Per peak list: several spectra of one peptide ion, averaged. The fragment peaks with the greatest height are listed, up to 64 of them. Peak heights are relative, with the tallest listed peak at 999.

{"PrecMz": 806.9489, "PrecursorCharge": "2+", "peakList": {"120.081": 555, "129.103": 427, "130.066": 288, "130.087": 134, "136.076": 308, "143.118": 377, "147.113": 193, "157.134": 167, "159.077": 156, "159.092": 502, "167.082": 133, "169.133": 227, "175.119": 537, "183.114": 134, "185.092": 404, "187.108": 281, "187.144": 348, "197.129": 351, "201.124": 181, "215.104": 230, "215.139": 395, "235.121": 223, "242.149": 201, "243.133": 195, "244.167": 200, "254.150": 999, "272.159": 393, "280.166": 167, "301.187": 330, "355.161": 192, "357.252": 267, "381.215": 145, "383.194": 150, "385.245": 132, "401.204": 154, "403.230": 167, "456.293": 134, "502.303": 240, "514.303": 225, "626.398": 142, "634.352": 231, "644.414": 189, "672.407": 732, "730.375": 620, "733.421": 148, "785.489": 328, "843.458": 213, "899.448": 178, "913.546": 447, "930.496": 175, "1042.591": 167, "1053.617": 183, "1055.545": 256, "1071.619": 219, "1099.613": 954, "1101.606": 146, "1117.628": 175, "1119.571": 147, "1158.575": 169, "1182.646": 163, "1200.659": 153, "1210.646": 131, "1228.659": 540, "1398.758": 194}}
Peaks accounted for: 175.119 is y1 | 403.230 is y3 | 502.303 is y4 | 672.407 is y6 | 785.489 is y7 | 913.546 is y8 | 1042.591 is y9 | 1099.613 is y10 | 1228.659 is y11 | 1398.758 is y13 | 215.139 is b2 | 272.159 is b3 | 385.245 is b4 | 197.129 is b2-H2O | 254.150 is b3-H2O | 187.144 is a2 | 244.167 is a3 | 357.252 is a4 | 159.077 is internal-TG | 187.108 is internal-VS(+27.99)-CO | 215.104 is internal-VS(+27.99) | 242.149 is internal-QL | 243.133 is internal-LE | 401.204 is internal-TGLE
Plausible peptides:
#1 LTGLEGEQLGIVS(+27.99)LR [almost certain]
PTMs: formylation on S13
Formula: C70H121N19O24
Share of listed intensity explained: 48%
Residues the ladder does not order: L1-T2, G10-I11, S13-L14

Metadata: The specimen is from Escherichia coli. Precursor fragmentation: HCD.